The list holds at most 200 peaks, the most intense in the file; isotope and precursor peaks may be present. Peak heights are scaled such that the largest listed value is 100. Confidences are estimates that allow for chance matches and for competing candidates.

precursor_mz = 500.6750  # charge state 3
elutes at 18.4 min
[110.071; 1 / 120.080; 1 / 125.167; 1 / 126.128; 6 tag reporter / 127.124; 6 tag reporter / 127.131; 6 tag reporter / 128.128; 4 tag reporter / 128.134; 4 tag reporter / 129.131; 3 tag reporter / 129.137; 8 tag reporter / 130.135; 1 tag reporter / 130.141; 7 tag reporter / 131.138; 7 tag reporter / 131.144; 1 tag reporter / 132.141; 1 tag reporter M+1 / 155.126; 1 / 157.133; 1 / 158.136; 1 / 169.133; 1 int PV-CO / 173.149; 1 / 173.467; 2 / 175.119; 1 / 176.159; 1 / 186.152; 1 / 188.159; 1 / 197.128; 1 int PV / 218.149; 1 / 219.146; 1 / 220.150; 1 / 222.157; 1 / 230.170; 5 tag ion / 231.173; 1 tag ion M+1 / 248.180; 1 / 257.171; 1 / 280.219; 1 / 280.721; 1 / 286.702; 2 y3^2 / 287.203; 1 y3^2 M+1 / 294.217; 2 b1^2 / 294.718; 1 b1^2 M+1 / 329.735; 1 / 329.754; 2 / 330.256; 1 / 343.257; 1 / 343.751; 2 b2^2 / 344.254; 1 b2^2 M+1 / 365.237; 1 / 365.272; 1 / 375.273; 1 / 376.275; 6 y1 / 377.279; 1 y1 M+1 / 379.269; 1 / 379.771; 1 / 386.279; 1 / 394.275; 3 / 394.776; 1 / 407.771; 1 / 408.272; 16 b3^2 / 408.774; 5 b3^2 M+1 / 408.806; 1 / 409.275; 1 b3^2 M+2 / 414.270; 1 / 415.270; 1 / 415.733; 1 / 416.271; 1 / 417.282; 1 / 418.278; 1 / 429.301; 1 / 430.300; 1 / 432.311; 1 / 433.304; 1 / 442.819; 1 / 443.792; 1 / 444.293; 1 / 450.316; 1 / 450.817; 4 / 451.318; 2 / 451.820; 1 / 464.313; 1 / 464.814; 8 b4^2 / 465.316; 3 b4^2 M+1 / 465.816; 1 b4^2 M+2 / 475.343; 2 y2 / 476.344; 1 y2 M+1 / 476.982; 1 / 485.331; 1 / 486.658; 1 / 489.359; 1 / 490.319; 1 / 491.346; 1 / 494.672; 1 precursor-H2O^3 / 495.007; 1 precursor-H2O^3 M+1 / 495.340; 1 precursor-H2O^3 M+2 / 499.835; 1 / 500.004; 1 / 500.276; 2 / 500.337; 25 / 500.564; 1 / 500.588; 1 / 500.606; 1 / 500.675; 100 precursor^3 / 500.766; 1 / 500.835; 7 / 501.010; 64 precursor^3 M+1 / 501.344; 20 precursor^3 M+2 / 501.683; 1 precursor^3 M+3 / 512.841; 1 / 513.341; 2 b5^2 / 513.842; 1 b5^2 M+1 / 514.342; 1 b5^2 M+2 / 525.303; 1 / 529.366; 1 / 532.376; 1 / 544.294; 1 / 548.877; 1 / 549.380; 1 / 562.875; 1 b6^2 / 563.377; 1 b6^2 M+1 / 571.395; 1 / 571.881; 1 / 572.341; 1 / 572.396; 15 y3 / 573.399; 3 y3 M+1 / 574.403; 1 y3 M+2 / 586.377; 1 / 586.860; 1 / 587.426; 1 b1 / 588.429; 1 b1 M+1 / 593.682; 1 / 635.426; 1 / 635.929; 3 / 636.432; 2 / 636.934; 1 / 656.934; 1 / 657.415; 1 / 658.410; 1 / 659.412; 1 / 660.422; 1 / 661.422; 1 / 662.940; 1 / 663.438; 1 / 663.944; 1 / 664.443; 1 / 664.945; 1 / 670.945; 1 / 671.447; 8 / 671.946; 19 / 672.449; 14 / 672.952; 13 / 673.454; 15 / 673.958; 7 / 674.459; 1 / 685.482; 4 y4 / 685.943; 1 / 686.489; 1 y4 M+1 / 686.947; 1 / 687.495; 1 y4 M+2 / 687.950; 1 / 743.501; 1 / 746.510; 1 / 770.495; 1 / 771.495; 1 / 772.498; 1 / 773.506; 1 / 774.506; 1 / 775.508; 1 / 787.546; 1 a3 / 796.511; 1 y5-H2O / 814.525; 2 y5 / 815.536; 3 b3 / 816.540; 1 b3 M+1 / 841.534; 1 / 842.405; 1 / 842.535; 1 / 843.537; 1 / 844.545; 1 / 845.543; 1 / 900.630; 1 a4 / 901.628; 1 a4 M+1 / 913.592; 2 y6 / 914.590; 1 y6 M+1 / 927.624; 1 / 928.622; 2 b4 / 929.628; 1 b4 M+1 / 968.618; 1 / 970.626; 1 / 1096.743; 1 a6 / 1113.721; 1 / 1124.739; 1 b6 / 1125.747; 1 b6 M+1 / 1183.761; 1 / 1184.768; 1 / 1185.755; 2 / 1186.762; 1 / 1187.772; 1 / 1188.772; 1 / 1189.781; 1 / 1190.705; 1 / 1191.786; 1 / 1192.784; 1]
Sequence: (+229.16)-K(+229.16)VELPVK(+229.16)
Confidence: high, 99%
Next best: none close
Chemical formula: C62[13C]12H129N12[15N]3O16
Theoretical neutral mass: 1499.0055 Da
Error: -1.6 ppm
Bonds covered: 6 of 6
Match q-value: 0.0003
From protein: Putative acetoacetyl-CoA protein (CTHT_0029310, G0S843)
Position in protein: 625-631
Taxon: Chaetomium thermophilum
Order taken from the database: none

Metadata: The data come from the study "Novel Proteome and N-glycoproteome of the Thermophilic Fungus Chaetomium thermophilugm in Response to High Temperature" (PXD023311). Biological source: Thermochaetoides thermophila. Peptides were generated by digestion with trypsin. Spectra were recorded on Q Exactive Plus using HCD fragmentation.